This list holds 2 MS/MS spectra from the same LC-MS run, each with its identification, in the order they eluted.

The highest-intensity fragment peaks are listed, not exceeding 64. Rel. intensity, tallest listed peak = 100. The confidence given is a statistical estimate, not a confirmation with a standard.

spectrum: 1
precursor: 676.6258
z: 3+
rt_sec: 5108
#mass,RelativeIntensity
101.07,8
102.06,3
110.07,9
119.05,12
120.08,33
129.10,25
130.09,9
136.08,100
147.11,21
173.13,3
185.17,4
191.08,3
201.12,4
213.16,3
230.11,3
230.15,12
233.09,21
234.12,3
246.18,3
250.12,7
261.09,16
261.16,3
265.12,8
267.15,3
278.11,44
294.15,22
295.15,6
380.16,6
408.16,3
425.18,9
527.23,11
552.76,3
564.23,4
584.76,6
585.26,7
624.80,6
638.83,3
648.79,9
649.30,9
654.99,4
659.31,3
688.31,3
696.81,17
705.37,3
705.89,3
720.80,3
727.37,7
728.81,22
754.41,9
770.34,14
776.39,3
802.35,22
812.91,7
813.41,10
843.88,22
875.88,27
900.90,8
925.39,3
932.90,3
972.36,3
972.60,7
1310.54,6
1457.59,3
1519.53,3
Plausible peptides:
1. YNFFC(cam)QGTRTAGESDM(ox)K [confident]
Calculated monoisotopic mass: 2026.8513 Da
Matched peaks:
136.08: immonium Y
278.11: b2+
120.08: immonium F
875.88: y15++
129.10: y1-H2O+
728.81: y13++
294.15: y2+
802.35: y14++
843.88: y15-CH4SO++
147.11: y1+
696.81: y13-CH4SO++
261.09: b2-NH3+
770.34: y14-CH4SO++
230.15: y2-CH4SO+
425.18: b3+
648.79: y12++
130.09: y1-NH3+
900.90: y16-CH4SO++
101.07: immonium Q
585.26: y11++ M+1
250.12: a2+
584.76: y11++
295.15: int(FF)
408.16: b3-NH3+
932.90: y16++
102.06: immonium E
267.15: int(FF-CO)
230.11: int(TAG)

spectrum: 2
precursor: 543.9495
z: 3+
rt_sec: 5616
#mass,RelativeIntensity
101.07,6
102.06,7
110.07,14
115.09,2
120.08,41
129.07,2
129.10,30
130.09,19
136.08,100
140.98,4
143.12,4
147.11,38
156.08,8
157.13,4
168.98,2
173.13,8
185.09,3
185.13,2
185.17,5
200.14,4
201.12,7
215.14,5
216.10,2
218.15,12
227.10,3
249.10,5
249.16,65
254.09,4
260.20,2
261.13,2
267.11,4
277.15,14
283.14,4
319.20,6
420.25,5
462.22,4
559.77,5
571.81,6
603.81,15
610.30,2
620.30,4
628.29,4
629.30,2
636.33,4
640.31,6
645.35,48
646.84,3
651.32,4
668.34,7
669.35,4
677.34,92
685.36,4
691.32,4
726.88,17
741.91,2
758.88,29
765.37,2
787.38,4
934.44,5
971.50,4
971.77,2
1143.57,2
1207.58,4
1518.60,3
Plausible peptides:
1. LYFSRLM(ox)GPETTAK [confident]
Calculated monoisotopic mass: 1628.8232 Da
Matched peaks:
136.08: immonium Y
677.34: y12++
249.16: a2+
645.35: y12-CH4SO++
120.08: immonium F
147.11: y1+
129.10: y1-H2O+
758.88: y13++
130.09: y1-NH3+
726.88: y13-CH4SO++
603.81: y11++
277.15: b2+
218.15: y2+
102.06: immonium E
201.12: y2-NH3+
668.34: y12-H2O++
319.20: y3+
571.81: y11-CH4SO++
420.25: y4+
200.14: y2-H2O+
227.10: int(PE)
261.13: int(LM(ox))

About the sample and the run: The sample derives from Homo sapiens. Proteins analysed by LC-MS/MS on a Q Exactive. Sample conditions: method: Q Exactive, LC-MS/MS. Digestion of the proteins employed trypsin. Note that fragmentation was by HCD.